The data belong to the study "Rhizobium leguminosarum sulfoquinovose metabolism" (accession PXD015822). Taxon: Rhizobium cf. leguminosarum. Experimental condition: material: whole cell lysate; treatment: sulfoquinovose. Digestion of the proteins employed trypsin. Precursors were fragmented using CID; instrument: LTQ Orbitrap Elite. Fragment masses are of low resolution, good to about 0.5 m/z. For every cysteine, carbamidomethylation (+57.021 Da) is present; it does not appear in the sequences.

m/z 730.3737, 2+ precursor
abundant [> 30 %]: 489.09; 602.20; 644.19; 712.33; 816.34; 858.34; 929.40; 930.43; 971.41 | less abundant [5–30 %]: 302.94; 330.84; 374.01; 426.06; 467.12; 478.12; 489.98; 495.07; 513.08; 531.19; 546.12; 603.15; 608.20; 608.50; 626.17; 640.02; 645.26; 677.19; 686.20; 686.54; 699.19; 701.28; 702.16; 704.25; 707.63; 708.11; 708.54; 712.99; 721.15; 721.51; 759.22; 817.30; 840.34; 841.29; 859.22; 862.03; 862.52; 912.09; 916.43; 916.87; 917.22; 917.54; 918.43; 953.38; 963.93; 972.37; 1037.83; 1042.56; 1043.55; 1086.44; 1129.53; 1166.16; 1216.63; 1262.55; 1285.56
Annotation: 374.01 (y3), 489.09 (y4), 602.20 (y5), 701.28 (y6), 816.34 (y7), 929.40 (y8), 1042.56 (y9), 1129.53 (y10), 1216.63 (y11), 531.19 (b6), 644.19 (b7), 759.22 (b8), 858.34 (b9), 971.41 (b10), 1086.44 (b11), 1285.56 (b13), 513.08 (b6-H2O), 626.17 (b7-H2O), 840.34 (b9-H2O), 953.38 (b10-H2O), 721.51 (prec-H2O²⁺), 489.98 (y4 13C), 603.15 (y5 13C), 645.26 (b7 13C), 702.16 (y6 13C), 817.30 (y7 13C), 841.29 (b9-H2O 13C), 859.22 (b9 13C), 930.43 (y8 13C), 972.37 (b10 13C), 1043.55 (y9 13C)
Top hit: DGASSLLDVLDAQR
Confidence: very high
Modifications: none | Calculated mass: 1458.7314 Da | Precursor mass error: +1.0 ppm | Explained intensity: 72% | Bond coverage: 10 of 13 | Observed mass: 1458.733 Da | Order taken from the database: D1-A3, A12-Q13